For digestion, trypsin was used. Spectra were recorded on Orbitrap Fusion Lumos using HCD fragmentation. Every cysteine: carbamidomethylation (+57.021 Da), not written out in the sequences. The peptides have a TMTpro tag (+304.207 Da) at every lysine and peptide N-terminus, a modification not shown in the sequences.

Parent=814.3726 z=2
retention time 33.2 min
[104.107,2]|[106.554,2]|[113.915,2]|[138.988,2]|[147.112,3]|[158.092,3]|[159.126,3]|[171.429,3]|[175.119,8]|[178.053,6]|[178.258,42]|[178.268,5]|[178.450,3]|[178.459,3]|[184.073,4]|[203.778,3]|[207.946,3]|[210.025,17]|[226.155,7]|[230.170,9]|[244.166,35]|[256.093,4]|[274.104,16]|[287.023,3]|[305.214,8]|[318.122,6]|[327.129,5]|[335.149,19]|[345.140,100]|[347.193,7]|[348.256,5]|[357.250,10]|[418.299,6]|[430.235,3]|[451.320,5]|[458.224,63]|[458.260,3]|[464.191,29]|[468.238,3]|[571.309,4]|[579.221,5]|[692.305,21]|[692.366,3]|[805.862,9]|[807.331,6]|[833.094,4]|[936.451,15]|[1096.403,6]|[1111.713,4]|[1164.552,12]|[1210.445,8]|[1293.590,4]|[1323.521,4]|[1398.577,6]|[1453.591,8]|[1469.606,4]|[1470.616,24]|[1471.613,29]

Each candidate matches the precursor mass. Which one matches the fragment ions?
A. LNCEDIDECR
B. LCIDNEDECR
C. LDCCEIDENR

The answer is LNCEDIDECR, option A. b and y ions that find a matching peak: 13 for A, 8 for B and 3 for C.

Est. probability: 99%
Annotation: 158.09 -> y1-NH3 | 175.12 -> y1 | 305.21 -> cleaved tag | 318.12 -> y2-NH3 | 335.15 -> y2 | 418.30 -> b1 | 464.19 -> y3 | 579.22 -> y4 | 692.31 -> y5 | 692.37 -> b3 | 805.86 -> prec-NH3 2+ | 807.33 -> y6 | 936.45 -> b5 | 1096.40 -> y8 | 1164.55 -> b7 | 1210.45 -> y9 | 1293.59 -> b8